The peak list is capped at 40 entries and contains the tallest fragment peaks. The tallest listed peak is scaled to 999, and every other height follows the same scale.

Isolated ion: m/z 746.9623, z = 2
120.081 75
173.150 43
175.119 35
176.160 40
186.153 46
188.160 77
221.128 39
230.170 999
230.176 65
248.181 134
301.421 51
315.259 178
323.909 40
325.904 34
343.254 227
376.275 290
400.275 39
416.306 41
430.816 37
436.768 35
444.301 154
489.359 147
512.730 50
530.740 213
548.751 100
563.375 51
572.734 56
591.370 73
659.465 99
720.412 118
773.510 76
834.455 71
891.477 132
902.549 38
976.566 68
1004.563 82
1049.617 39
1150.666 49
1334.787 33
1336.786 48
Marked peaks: 120.08 is imm F, 230.17 is intact tag, 315.26 is a1, 343.25 is b1, 376.28 is y1, 416.31 is a2, 444.30 is b2, 489.36 is y2, 563.38 is a3, 591.37 is b3, 659.47 is y4, 720.41 is b4, 773.51 is y5, 834.46 is b5, 891.48 is b6, 902.55 is y6, 976.57 is a7, 1004.56 is b7, 1049.62 is y7, 1150.67 is y8
Proposed peptide: [+229.1629]-LTFENGLLK[+229.1629]
Conf.: 99%
Chemical formula: C64[13C]8H119N13[15N]2O18; Calculated mass: 1491.9067 Da; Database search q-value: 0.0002; Precursor neutral mass: 1491.910 Da

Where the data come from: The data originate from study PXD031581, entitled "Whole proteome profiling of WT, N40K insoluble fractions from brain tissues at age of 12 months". Sample organism: Mus musculus. Insoluble proteome of hippocampus from 12-month-old wild-type and N40K transgenic mice (splicing-related Alzheimer's disease model) was profiled to find protein changes in insoluble fractions. Samples were TMT-multiplexed and fractionated by basic pH reverse-phase chromatography before LC-MS/MS. Experimental condition: run type: fraction series; material: hippocampus; time: 12 months of age; extract: RIPA-insoluble fraction (8 M urea, 2% SDS); tmt mix: wild type and N40K transgenic; fraction: 28. The protease here was trypsin. Tandem mass spectra were obtained on Q Exactive HF by means of HCD fragmentation.